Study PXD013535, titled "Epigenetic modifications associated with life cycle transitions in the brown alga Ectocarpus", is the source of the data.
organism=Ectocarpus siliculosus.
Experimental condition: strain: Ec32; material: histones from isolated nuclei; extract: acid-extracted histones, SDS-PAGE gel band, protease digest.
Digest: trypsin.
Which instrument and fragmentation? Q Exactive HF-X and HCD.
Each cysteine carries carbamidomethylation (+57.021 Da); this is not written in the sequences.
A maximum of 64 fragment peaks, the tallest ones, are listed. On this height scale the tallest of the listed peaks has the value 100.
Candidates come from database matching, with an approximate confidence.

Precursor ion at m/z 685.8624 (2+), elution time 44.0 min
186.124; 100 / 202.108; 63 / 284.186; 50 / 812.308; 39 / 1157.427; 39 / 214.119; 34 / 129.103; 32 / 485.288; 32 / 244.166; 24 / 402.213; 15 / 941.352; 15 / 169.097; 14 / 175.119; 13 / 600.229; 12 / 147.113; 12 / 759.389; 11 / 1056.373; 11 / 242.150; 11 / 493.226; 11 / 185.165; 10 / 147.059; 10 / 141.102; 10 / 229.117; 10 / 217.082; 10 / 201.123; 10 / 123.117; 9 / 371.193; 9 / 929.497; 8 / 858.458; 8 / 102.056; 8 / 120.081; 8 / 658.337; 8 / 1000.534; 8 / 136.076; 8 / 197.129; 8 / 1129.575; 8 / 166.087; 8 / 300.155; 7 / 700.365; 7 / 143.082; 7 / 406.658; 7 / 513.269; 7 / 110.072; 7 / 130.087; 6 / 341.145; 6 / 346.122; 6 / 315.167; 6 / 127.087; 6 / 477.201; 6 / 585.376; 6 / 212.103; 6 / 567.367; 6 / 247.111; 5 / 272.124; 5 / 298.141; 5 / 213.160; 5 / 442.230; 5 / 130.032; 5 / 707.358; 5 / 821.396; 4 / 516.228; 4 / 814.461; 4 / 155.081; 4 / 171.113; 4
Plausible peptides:
#1 AAVEAAVTGEEVPK 99%
Modifications: none
Elemental formula: C59H99N15O22
Calculated monoisotopic mass: 1369.7089 Da
Precursor error: +1.0 ppm
Matched intensity: 20%
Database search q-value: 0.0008
From protein: Uncharacterized protein (Esi_0020_0173, D8LI03)
Position in protein: 201-214
Organism: Ectocarpus siliculosus
Neutral mass: 1369.710 Da
Termini: one end was not made by the enzyme
Order not shown by the fragments: G9-V12
Fragment ions: y1 at 147.113 | y2 at 244.166 | y6 at 658.337 | y7 at 759.389 | y8 at 858.458 | y9 at 929.497 | y10 at 1000.534 | y11 at 1129.575 | b2 at 143.082 | b3 at 242.150 | b4 at 371.193 | b5 at 442.230 | b6 at 513.269 | y1-18 at 129.103 | y1-17 at 130.087 | E immonium at 102.056